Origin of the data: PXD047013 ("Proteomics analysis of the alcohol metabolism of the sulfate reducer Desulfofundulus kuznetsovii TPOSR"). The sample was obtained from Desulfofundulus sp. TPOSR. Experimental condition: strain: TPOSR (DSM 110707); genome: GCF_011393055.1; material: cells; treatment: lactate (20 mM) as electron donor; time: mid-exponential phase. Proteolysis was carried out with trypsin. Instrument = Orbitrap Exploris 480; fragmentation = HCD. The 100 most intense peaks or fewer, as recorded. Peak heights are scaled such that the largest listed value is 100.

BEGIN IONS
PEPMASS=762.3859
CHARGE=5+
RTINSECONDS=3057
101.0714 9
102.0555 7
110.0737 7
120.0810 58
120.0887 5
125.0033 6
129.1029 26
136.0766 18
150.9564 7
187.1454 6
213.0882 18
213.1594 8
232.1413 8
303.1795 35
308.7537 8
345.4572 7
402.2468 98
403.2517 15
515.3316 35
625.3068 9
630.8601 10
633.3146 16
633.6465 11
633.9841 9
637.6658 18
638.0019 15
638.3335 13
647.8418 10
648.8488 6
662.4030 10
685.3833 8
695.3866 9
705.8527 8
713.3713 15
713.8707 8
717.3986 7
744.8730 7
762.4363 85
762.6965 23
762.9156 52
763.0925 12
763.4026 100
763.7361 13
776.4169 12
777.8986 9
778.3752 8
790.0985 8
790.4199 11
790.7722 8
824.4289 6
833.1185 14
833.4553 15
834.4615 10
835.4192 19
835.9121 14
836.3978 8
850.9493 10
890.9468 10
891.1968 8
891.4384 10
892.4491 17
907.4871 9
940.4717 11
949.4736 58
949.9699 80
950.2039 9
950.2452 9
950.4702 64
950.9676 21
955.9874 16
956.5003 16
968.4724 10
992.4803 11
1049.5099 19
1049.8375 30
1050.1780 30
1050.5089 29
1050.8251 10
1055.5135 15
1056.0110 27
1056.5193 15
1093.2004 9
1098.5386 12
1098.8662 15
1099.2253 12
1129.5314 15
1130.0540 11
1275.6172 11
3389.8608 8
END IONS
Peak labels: 232.14 y2 +GR | 303.18 y3 +A | 402.25 y4 +V | 515.33 y5 +I | 662.40 y6 +F | 630.86 y12++ | 776.42 y14++ +YQ | 907.49 y16++ +DF | 955.99 y17++ +P | 637.67 y17+++ | 647.84 b11++ | 713.37 b12++ +M | 777.90 b13++ +E | 835.42 b14++ +D | 949.47 b16++ +LD | 633.31 b16+++ | 1055.51 b18++ +PD | 968.47 b24+++ | 1049.51 b27+++ +AGD | 1098.54 b28+++ +F | 940.47 b16-H2O++ | 187.15 a2 | 213.09 internal DP | 213.16 internal IV | 101.07 Imm-Q | 102.06 Imm-E | 110.07 Imm-H | 120.08 Imm-F | 136.08 Imm-Y | 403.25 y4 isotope | 633.65 b16+++ isotope | 633.98 b16+++ 2nd isotope | 638.00 y17+++ isotope | 638.33 y17+++ 2nd isotope | 713.87 b12++ isotope | 949.97 b16++ isotope | 950.47 b16++ 2nd isotope | 950.97 b16++ 3rd isotope | 1049.84 b27+++ isotope | 1050.18 b27+++ 2nd isotope | 1050.51 b27+++ 3rd isotope | 1056.01 b18++ isotope | 1056.52 b18++ 2nd isotope | 1098.87 b28+++ isotope
Suggested sequence: TLDMRELAKHVMEDLDPDFYQKINAGDFIVAGR - fairly high
PTMs: none
Formula: C168H263N45O52S2
Calculated monoisotopic mass: 3806.8760 Da
Mass error: +4.5 ppm
Matched intensity: 59%
Bonds covered: 15 of 32
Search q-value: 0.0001
Protein match: 3-isopropylmalate dehydratase small subunit (leuD, A0A1M6IT39)
Position in protein: 28-60
Precursor neutral mass: 3806.893 Da